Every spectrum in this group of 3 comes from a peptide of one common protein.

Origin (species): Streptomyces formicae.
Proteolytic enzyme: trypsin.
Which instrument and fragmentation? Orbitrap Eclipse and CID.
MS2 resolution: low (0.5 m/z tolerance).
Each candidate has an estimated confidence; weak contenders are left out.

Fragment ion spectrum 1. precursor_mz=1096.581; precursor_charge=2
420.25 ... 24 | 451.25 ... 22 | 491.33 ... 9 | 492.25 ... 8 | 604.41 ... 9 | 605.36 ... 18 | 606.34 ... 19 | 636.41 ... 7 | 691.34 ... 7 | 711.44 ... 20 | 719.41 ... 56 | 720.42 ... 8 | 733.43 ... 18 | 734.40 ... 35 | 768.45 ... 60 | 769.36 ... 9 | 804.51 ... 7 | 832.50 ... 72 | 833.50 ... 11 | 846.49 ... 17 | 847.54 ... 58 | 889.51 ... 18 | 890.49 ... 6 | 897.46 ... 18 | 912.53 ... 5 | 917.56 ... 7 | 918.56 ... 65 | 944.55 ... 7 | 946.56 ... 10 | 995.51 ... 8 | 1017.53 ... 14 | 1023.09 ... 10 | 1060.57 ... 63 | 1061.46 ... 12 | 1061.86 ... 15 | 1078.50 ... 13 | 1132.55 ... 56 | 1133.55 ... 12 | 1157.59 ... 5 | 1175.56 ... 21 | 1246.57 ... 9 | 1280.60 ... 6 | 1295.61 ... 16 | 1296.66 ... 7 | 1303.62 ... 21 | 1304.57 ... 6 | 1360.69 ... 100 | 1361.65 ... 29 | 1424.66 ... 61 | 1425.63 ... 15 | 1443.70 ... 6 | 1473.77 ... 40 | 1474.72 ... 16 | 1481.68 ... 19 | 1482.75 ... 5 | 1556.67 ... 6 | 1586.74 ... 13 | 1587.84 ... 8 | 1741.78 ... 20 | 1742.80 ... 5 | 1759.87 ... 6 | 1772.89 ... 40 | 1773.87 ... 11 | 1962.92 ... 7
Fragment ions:
451.25	y1+ +K(+304.21)
711.44	y3+ +PY
768.45	y4+ +G
897.46	y5+ +E
1060.57	y6+ +Y
1175.56	y7+ +D
1246.57	y8+ +A
1303.62	y9+ +G
1360.69	y10+ +G
1473.77	y11+ +I
1586.74	y12+ +L
1772.89	y13+ +W
420.25	b1+ +(+304.21)-D
606.34	b2+ +W
719.41	b3+ +L
832.50	b4+ +I
889.51	b5+ +G
946.56	b6+ +G
1017.53	b7+ +A
1132.55	b8+ +D
1295.61	b9+ +Y
1424.66	b10+ +E
1481.68	b11+ +G
1741.78	b13+ +PY
1157.59	y7-H2O+
691.34	a3+
804.51	a4+
918.56	a6+
720.42	b3+ isotope
769.36	y4+ isotope
833.50	b4+ isotope
890.49	b5+ isotope
1061.46	y6+ isotope
1133.55	b8+ isotope
1296.66	b9+ isotope
1304.57	y9+ isotope
1361.65	y10+ isotope
1425.63	b10+ isotope
1474.72	y11+ isotope
1482.75	b11+ isotope
1587.84	y12+ isotope
1742.80	b13+ isotope
1773.87	y13+ isotope
Leading candidate: (+304.21)-DWLIGGADYEGPYK(+304.21)
ID confidence: high, 99%
Other contenders: -

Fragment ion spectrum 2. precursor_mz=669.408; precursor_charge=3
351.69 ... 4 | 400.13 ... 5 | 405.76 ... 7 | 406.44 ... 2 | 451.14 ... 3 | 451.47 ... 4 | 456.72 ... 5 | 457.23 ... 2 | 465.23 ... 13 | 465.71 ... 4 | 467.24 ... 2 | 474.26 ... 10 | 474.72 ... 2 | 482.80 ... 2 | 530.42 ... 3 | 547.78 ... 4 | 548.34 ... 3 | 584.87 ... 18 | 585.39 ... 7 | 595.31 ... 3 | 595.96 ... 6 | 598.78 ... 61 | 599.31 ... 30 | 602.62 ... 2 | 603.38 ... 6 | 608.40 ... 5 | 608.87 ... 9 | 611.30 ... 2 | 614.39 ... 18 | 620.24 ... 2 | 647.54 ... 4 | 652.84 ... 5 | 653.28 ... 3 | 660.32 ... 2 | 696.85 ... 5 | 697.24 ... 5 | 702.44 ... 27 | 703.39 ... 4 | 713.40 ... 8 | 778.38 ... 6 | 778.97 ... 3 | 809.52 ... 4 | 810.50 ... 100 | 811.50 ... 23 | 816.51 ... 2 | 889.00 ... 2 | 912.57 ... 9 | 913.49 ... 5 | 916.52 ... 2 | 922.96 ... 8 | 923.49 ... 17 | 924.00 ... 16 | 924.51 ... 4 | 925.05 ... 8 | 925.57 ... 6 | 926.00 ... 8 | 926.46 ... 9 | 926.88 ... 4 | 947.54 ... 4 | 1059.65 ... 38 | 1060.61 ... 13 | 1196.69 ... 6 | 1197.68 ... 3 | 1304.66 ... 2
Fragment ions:
614.39	y2+ +YK(+304.21)
713.40	y3+ +V
810.50	y4+ +P
405.76	y4++
947.54	y5+ +H
474.26	y5++
547.78	y6++ +F
1304.66	y8+ +PL
652.84	y8++
603.38	b3+ +(+304.21)-ALN
912.57	b6+ +VPL
1059.65	b7+ +F
530.42	b7++
1196.69	b8+ +H
598.78	b8++
647.54	b9++ +P
696.85	b10++ +V
778.38	b11++ +Y
585.39	b3-H2O+
702.44	b4+ or y9++
811.50	y4+ isotope
913.49	b6+ isotope
1060.61	b7+ isotope
1197.68	b8+ isotope
Leading candidate: (+304.21)-ALNVPLFHPVYK(+304.21)
ID confidence: high, 99%
Other contenders: -

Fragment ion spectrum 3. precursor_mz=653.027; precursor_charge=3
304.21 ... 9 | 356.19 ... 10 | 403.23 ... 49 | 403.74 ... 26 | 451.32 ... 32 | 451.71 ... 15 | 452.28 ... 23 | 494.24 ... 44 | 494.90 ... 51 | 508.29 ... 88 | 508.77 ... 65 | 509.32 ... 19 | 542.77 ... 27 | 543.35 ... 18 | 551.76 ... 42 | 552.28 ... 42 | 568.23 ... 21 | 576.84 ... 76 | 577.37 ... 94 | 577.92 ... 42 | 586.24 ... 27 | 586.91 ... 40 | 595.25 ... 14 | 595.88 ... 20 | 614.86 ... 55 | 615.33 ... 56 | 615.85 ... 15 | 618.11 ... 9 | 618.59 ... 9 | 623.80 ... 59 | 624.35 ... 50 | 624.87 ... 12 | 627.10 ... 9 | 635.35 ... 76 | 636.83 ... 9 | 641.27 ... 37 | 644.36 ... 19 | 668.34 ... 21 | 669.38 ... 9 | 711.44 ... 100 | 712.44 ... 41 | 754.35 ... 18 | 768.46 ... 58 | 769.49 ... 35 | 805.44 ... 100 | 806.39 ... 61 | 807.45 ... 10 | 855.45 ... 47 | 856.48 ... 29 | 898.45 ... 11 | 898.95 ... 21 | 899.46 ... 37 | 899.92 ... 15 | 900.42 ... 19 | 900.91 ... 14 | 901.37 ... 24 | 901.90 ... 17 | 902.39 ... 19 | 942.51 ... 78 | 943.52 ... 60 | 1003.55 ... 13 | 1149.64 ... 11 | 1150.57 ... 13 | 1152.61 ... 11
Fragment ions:
451.32	y1+ +K(+304.21)
711.44	y3+ +PY
356.19	y3++
768.46	y4+ +G
855.45	y5+ +S
942.51	y6+ +S
1152.61	y8+ +PI
576.84	y8++
668.34	b3+ +(+304.21)-YAE
805.44	b4+ +H
403.23	b4++
451.71	b5++ +P
508.29	b6++ +I
551.76	b7++ +S
595.25	b8++ +S
623.80	b9++ +G
754.35	b11++ +PY
542.77	b7-H2O++
669.38	b3+ isotope
712.44	y3+ isotope
769.49	y4+ isotope
806.39	b4+ isotope
856.48	y5+ isotope
943.52	y6+ isotope
Leading candidate: (+304.21)-YAEHPISSGPYK(+304.21)
ID confidence: high, 99%
Other contenders: -

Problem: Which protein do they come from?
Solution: Solute-binding protein family 5 domain-containing protein (KY5_5282, A0A291QES0).

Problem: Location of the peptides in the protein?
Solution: DWLIGGADYEGPYK (155-168), YAEHPISSGPYK (217-228), ALNVPLFHPVYK (534-545).

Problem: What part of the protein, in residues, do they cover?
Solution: Coverage by residue: 38 of 572 (7%).